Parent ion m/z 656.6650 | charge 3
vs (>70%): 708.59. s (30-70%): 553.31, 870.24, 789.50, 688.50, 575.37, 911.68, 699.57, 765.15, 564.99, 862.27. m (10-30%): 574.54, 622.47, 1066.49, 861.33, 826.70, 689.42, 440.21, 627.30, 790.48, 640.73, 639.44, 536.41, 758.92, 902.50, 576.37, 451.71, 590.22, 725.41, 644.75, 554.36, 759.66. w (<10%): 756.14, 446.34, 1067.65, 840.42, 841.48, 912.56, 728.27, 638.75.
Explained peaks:
440.21: b4
446.34: y4
553.31: b5
554.36: b5 iso1
564.99: y10^2
575.37: y5
576.37: y5 iso1
590.22: b11^2
622.47: y11^2
640.73: b12^2
688.50: y6
689.42: y6 iso1
708.59: y13^2
725.41: b7
765.15: y14^2
789.50: y7
790.48: y7 iso1
826.70: b15^2
840.42: b8
862.27: b16^2
870.24: y16^2
902.50: y8
911.68: b17^2
1066.49: b10
1067.65: b10 iso1
Top hit: DNPLLGDDPELTLEEAVK, firm, 99%
Calculated mass: 1966.9735 Da
Mass error: -0.2 ppm
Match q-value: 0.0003
Protein: Flagellar M-ring protein (fliF, A0A9P3U153)
Location: 479-496
Neutral mass: 1966.973 Da

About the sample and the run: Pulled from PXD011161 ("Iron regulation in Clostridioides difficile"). The biological material was derived from Clostridioides difficile 050-P50-2011. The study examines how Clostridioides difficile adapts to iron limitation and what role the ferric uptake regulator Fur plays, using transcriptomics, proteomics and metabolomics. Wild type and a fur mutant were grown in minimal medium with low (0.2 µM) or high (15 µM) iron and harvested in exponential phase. Experimental condition: material: cells (cytoplasmic proteome); genotype: wild type; treatment: high iron; dose: 15 µM iron; time: exponential growth phase; medium: Clostridium difficile minimal medium (CDMM). Enzyme used for proteolysis: trypsin. Data were collected with CID fragmentation on LTQ Orbitrap Elite. Fragment masses are of low resolution, good to about 0.5 m/z.